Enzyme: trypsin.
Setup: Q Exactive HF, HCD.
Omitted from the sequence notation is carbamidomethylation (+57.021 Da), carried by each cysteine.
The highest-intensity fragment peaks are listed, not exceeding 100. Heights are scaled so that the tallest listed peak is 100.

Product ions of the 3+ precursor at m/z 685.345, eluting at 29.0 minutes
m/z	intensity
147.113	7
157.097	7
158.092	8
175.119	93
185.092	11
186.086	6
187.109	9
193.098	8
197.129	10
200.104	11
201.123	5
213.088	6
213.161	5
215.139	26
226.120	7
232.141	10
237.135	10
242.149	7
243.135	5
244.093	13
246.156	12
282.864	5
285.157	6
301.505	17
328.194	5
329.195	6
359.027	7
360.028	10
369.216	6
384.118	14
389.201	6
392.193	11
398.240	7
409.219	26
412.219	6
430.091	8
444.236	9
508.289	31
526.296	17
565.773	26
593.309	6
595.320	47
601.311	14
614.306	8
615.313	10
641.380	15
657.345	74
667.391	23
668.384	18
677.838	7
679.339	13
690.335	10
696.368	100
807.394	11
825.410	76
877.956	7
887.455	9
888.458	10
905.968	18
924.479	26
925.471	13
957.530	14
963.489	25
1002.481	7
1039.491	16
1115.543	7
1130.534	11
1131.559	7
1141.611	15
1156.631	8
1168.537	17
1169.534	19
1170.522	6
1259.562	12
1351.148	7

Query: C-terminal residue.
Residue: arginine (R).

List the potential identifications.
GADGSLRKTEDVETSVYAR (99%)

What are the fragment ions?
y1-NH3 at 158.092, y1 at 175.119, int. SV at 187.109, int. SL at 201.123, b3 at 244.093, y2 at 246.156, y3-NH3 at 392.193, y3 at 409.219, y4 at 508.289, b11^2+ at 565.773, y5 at 595.320, b12^2+ at 615.313, parent-H2O^3+ at 679.339, y6 at 696.368, y7-H2O at 807.394, y7 at 825.410, y16^2+ at 905.968, y8 at 924.479, y17^2+ at 963.489, b11 at 1130.534, y10 at 1168.537, y10 M+1 at 1169.534